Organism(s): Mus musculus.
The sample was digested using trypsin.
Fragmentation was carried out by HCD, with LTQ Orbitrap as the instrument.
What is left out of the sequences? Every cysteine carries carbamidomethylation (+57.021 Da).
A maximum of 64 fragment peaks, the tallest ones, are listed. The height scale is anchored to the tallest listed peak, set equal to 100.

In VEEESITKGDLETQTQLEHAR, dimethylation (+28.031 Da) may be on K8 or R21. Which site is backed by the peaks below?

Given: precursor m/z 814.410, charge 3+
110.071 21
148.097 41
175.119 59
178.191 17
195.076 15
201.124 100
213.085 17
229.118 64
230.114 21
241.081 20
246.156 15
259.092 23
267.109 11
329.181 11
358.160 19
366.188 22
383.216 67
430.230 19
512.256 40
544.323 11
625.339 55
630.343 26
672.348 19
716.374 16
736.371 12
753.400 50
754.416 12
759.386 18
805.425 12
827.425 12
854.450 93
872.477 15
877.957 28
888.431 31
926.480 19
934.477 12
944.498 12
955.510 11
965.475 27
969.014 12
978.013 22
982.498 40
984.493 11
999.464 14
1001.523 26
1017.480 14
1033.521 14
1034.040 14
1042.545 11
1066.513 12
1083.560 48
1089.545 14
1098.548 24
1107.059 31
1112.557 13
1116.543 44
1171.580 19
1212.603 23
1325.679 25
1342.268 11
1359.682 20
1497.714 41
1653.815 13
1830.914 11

Modified at K8: VEEESITK[+28.0313]GDLETQTQLEHAR. A modification at K8 accounts for y1 at 175.119, y3 at 383.216 and y7 at 854.450, whereas one at R21 does not.

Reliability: 90%
Fragment ions: a2 201.124, y7 854.450, y3 383.216, b2 229.118, y1 175.119, y5 625.339, y6 753.400, y9 1083.560, b10 1116.543, y13 1497.714, y4 512.256, y8 982.498, y19 2+ 1107.059, y15 2+ 877.957, b17 2+ 965.475, b9 1001.523, y11 1325.679, b19 2+ 1098.548, y10 1212.603, internal EE 259.092, y3-NH3 366.188, y17 2+ 978.013, internal TQ 230.114, immonium H 110.071, internal EE-H2O 241.081, internal TK[+28.0313]GD 430.230, b3 358.160, y20 2+ 1171.580, b8-H2O 926.480, y2 246.156, y18-NH3 2+ 1034.040, b19-H2O 2+ 1089.545, y18-H2O 2+ 1033.521, y9-NH3 1066.513, b8 944.498, y14 2+ 827.425, y6-NH3 736.371, y17-H2O 2+ 969.014, internal K[+28.0313]GD 329.181, y18 2+ 1042.545, b9-NH3 984.493, internal EH 267.109